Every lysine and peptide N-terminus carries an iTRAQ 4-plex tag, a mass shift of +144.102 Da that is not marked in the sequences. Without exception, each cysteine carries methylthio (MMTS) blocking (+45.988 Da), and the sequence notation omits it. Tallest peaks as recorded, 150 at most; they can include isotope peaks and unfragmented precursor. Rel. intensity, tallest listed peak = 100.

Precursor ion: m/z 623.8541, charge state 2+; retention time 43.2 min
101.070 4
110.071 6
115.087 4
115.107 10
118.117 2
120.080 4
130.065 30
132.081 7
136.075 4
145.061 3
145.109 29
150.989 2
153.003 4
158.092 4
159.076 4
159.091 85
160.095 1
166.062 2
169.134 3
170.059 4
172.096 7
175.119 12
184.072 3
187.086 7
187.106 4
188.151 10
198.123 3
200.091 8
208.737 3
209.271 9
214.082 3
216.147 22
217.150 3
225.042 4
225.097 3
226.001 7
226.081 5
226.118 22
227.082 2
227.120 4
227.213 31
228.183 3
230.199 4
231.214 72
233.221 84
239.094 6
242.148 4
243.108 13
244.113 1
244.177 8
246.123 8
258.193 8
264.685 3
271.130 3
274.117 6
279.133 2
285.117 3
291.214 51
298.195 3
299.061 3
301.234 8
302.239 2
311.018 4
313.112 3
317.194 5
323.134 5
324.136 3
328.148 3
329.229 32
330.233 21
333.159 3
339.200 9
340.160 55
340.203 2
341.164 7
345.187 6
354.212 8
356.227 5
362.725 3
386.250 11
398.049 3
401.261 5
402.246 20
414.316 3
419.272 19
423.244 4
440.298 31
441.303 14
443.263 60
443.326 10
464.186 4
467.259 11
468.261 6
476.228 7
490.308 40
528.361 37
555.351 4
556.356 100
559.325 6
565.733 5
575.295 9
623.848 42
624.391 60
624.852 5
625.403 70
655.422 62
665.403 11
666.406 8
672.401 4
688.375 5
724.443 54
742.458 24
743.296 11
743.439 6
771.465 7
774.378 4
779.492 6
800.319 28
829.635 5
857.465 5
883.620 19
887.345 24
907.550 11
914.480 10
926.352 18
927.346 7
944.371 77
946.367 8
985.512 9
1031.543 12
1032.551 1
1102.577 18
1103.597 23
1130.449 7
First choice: AEMVILEAAR (0.90)
Modifications: only the fixed ones
Theoretical neutral mass: 1245.6873 Da
Precursor mass error: +5.1 ppm
Intensity explained: 10%
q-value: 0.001
Measured neutral mass: 1245.694 Da
Order taken from the database: L6-E7
Assignments: 623.848 precursor++ | 145.109 intact tag | 216.147 b1 | 175.119 y1 | 1031.543 y9 | 115.107 reporter | 188.151 a1 | 575.295 b4 | 476.228 b3 | 771.465 y7 | 345.187 b2 | 559.325 y5 | 317.194 y3 | 688.375 b5 | 672.401 y6 | 158.092 y1-NH3 | 217.150 b1 isotope | 1032.551 y9 isotope

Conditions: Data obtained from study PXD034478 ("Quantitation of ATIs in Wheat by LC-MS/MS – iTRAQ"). Organisms in this study: Triticum aestivum and Triticum turgidum subsp. durum. Amylase/trypsin inhibitors (ATIs) were silenced in common wheat (Bobwhite, by RNAi) and durum wheat (Svevo, by CRISPR-Cas9 editing), and controls and silenced lines were compared by several LC-MS/MS quantitation approaches. In this iTRAQ dataset each durum or common wheat repetition combined the control cultivar (two channels) and one silenced line (two channels) in a 4-plex, fractionated into 12 high-pH fractions. Flour extracted with 50% 1-propanol/Tris/DTT (total extractable protein), acetone precipitation, trypsin digestion, iTRAQ 4-plex labelling, high-pH RP fractionation into 12 fractions, nanoLC on PepMap C18 with Q Exactive HF DDA. Experimental condition: material: wholemeal flour (grain); extract: total extractable protein (50% 1-propanol, Tris-HCl, DTT), tryptic peptides; itraq mix: control cultivar (114, 116) and ATI-silenced line (115, 117). Proteins were cut into peptides with trypsin. Run on Q Exactive HF.